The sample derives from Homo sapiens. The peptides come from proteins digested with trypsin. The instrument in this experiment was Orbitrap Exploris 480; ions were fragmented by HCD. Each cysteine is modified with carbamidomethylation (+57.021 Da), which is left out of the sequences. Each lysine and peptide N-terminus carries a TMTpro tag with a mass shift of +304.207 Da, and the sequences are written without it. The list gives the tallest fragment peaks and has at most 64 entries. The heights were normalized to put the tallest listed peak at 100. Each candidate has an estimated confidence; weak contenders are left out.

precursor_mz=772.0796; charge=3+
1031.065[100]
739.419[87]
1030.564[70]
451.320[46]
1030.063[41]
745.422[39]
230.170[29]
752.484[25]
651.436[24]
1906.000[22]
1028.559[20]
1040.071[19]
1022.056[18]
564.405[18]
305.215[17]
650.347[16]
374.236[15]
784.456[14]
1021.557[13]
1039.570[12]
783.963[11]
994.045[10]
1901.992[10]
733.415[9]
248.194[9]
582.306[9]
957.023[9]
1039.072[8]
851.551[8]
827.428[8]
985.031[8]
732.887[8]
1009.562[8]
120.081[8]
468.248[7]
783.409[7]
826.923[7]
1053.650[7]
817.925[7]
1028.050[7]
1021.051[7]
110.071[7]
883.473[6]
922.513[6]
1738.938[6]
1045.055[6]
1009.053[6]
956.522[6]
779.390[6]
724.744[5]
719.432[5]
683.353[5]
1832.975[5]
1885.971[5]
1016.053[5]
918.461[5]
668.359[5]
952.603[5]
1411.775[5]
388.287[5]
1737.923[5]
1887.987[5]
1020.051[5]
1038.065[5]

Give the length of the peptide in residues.
Its length is 14 residues.

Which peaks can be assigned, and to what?
451.32 y1, 564.41 y2, 651.44 y3, 752.48 y4, 851.55 y5, 952.60 y6, 1053.65 y7, 719.43 y10++, 650.35 b3-H3PO4, 779.39 b4-H3PO4, 468.25 b5-H3PO4++, 582.31 b7-H3PO4++, 683.35 b9-H3PO4++, 732.89 b10-H3PO4++, 783.41 b11-H3PO4++, 826.92 b12-H3PO4++, 883.47 b13-H3PO4++, 739.42 parent-H3PO4+++, 120.08 F immonium, 305.22 cleaved tag, 827.43 b12-H3PO4++ isotope

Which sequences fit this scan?
S(+79.97)FEERVETTVTSLK (prob. 99%)

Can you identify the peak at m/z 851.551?
The ion y5 accounts for m/z 851.551: the last 5 residues (VTSLK), charge 1+.

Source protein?
Tumor protein D53 (TPD52L1, Q16890), residues 149 to 162.